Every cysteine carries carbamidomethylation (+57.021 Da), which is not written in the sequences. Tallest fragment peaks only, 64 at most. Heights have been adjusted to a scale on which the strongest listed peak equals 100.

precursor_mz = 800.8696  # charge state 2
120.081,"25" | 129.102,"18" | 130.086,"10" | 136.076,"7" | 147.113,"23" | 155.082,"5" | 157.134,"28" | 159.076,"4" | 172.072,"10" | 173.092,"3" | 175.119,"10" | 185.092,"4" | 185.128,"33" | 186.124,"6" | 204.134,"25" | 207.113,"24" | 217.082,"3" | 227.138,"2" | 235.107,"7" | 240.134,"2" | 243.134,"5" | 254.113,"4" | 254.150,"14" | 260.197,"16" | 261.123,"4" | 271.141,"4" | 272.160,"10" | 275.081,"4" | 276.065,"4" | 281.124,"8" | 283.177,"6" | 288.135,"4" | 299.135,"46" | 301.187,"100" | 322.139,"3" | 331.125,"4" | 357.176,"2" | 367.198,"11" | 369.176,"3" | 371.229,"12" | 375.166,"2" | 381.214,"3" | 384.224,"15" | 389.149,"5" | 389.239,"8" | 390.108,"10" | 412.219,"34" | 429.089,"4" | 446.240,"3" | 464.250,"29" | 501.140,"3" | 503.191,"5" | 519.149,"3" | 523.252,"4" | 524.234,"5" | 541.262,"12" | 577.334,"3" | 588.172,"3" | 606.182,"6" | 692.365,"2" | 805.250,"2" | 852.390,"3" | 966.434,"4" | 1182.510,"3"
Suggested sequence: IASFSQ[Deamidated]NCDIYPGK [fairly high]; alternatively IASFSQN[Deamidated]CDIYPGK [very low]
Modifications: deamidation on Q6 | Chemical formula: C70H105N17O24S | Monoisotopic mass: 1599.7239 Da | Mass error: +0.5 ppm | Intensity explained: 64% | Bond coverage: 11 of 13 | Source protein: Kininogen-1 (KNG1, P01042) | Taxon: Homo sapiens | Neutral mass: 1599.725 Da | Order not fixed by the main ion series: I1-A2, S5-Q6
Assignments (top candidate): 120.08 imm F; 129.10 y1-H2O; 130.09 y1-NH3; 136.08 imm Y; 147.11 y1; 155.08 internal-PG; 157.13 a2; 159.08 internal-AS; 185.13 b2; 186.12 y2-H2O; 204.13 y2; 207.11 internal-SF-CO; 217.08 internal-SQ[Deamidated]; 235.11 internal-SF; 254.15 b3-H2O; 261.12 internal-YP; 272.16 b3; 275.08 internal-NC; 276.07 internal-CD; 283.18 y3-H2O; 301.19 y3; 322.14 internal-SFS; 331.13 internal-SQ[Deamidated]N; 389.15 internal-CDI; 390.11 internal-NCD; 446.24 y4-H2O; 464.25 y4; 503.19 internal-NCDI; 519.15 internal-Q[Deamidated]NCD; 577.33 y5; 692.37 y6; 852.39 y7; 966.43 y8; 1182.51 y10

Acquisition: This one is from Homo sapiens. Sample conditions: clinical group: histologically normal; time: adult; material: monocytes; extract: SDS-PAGE gel protein fractionation; method: gel fractionation, LTQ Orbitrap Velos; fraction: 21. Cleavage enzyme: trypsin. Note that fragmentation was by HCD.